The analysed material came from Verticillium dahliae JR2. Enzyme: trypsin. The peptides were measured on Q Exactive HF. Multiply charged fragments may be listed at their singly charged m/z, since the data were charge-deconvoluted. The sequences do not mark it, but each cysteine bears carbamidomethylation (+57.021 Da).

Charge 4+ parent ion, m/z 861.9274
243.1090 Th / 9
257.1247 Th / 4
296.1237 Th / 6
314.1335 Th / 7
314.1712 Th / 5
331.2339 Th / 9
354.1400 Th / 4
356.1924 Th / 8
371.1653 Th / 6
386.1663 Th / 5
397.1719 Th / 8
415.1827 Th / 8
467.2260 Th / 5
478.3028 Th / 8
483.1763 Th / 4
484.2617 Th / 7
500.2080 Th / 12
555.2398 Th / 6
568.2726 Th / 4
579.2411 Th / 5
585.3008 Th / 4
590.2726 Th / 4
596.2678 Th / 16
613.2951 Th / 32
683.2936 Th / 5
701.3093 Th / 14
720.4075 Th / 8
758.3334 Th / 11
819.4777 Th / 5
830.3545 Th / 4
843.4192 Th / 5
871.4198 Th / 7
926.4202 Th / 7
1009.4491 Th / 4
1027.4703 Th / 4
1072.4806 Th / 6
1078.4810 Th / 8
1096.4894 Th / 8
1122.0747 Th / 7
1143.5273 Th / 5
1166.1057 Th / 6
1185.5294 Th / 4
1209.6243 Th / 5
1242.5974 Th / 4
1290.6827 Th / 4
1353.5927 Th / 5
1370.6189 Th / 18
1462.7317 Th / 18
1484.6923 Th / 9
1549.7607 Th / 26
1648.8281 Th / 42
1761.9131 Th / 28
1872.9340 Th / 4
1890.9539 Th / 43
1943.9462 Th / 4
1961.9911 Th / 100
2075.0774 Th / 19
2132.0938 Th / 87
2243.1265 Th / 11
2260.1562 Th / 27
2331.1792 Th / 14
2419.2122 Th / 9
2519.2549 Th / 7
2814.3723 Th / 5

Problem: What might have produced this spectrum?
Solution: INQGAEPSETSAQGIAEIVSGDRDAEVNQFLAK 0.99

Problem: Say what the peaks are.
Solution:
243.1090: int NQ
257.1247: int QGA
296.1237: int EPS-H2O
314.1335: int EPS
314.1712: int IAE
331.2339: y3
356.1924: b3
371.1653: int NQGA
386.1663: int QGAE
415.1827: int PSET
467.2260: b5-NH3
478.3028: y4
585.3008: a6
596.2678: b6-NH3
613.2951: b6
720.4075: y6
819.4777: y7
926.4202: b9
1009.4491: b10-H2O
1027.4703: b10
1096.4894: b11-H2O
1122.0747: y21-NH3++
1166.1057: y22++
1185.5294: b12
1209.6243: y23++
1290.6827: y11
1353.5927: b14-NH3
1370.6189: b14
1462.7317: y13
1549.7607: y14
1648.8281: y15
1761.9131: y16
1872.9340: y17-H2O
1890.9539: y17
1961.9911: y18
2075.0774: y19
2132.0938: y20
2243.1265: y21-NH3
2260.1562: y21
2331.1792: y22
2519.2549: y24
2814.3723: y27-H2O